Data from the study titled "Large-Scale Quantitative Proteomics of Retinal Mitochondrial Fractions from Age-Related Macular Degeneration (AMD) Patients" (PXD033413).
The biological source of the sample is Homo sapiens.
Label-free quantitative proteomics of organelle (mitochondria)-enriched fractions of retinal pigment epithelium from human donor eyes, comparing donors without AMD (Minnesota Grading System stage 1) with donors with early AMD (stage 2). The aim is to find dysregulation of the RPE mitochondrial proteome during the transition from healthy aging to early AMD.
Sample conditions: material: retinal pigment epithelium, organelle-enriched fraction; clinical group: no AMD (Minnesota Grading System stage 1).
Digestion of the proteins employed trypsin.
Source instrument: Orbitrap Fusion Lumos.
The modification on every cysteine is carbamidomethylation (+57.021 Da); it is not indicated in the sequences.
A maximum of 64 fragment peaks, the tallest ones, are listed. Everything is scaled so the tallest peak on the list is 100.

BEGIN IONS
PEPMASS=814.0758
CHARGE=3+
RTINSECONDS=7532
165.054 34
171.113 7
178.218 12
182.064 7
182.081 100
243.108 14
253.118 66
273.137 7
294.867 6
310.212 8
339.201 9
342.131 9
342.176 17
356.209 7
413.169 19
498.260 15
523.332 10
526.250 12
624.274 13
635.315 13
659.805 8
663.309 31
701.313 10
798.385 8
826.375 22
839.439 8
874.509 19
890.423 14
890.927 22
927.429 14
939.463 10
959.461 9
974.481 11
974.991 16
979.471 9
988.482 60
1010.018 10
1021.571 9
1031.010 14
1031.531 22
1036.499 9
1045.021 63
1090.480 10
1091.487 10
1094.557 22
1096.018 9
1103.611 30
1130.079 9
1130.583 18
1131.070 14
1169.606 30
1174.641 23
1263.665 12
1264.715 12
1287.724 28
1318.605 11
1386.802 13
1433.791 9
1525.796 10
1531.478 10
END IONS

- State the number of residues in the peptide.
  21 residues.

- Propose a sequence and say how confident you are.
  #1 APDELHYTYLDTFGRPVIVAY (confidence 99%)

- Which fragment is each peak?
  m/z 182.081: y1
m/z 253.118: y2
m/z 1045.021: b18++
m/z 988.482: b17++
m/z 663.309: b6
m/z 890.927: b15++ isotope
m/z 826.375: b7
m/z 1094.557: b19++
m/z 413.169: b4
m/z 874.509: y8
m/z 1130.583: b20++ isotope
m/z 890.423: b15++
m/z 927.429: b8
m/z 635.315: a6
m/z 526.250: b5
m/z 1318.605: b11
m/z 1091.487: b9 isotope
m/z 1090.480: b9
m/z 701.313: b12-H2O++
m/z 342.131: int PDE
m/z 1036.499: b18-NH3++
m/z 1130.079: b20++
m/z 1021.571: y9
m/z 979.471: b17-H2O++
m/z 310.212: int PVI
m/z 659.805: b11++
m/z 171.113: int VA

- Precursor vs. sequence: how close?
  -2.2 ppm, based on a calculated m/z of 814.0776.

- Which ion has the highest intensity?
  The ion at m/z 182.081 is y1, corresponding to the last residue (Y), charge 1+.

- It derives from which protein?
  Dolichyl-diphosphooligosaccharide--protein glycosyltransferase subunit 1 (RPN1, P04843), residues 392 to 412.